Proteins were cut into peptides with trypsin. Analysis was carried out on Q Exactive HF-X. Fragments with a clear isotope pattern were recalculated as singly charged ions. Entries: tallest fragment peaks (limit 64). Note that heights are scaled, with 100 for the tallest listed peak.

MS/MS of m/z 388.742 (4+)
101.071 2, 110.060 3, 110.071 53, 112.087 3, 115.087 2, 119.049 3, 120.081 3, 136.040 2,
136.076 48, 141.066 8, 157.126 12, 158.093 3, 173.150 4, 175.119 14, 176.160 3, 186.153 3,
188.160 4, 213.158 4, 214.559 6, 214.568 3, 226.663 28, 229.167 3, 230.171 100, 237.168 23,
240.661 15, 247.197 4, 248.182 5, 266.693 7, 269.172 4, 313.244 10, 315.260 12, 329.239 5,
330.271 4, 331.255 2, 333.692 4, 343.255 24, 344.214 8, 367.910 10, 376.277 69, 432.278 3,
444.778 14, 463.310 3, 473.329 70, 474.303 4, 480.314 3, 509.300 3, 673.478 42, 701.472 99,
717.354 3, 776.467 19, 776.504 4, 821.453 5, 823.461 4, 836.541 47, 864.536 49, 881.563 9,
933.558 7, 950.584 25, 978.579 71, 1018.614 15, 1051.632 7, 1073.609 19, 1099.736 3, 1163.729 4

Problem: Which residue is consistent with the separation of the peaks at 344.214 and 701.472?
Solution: Peak-to-peak difference 357.258; matches lysine (K) with a TMT 6/10/11-plex tag, residue mass 357.258.

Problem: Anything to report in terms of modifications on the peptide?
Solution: Reportable modification: yes; a TMT 6/10/11-plex tag on the N-terminus, a TMT 6/10/11-plex tag on K2 and a TMT 6/10/11-plex tag on K7.

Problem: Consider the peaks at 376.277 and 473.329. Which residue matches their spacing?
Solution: The peaks are 97.052 apart, matching proline (P) with residue mass 97.053.

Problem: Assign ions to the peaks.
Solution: 136.076 is Imm-Y | 230.171 is intact tag | 237.168 is y2(2+) | 344.214 is b1 | 376.277 is y1 | 473.329 is y2 | 673.478 is a2 | 701.472 is b2 | 836.541 is a3 | 864.536 is b3 | 950.584 is a4 | 978.579 is b4

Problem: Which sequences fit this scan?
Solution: (tmt)-NK(tmt)YNTPK(tmt), 0.99

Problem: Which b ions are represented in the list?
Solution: b1, b2, b3 and b4.

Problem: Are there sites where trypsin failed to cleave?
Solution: The peptide has 1, after K2.

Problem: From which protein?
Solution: Large ribosomal subunit protein uL18 (RPL5, P46777), residues 42 to 48.

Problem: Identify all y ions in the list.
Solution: y1 and y2.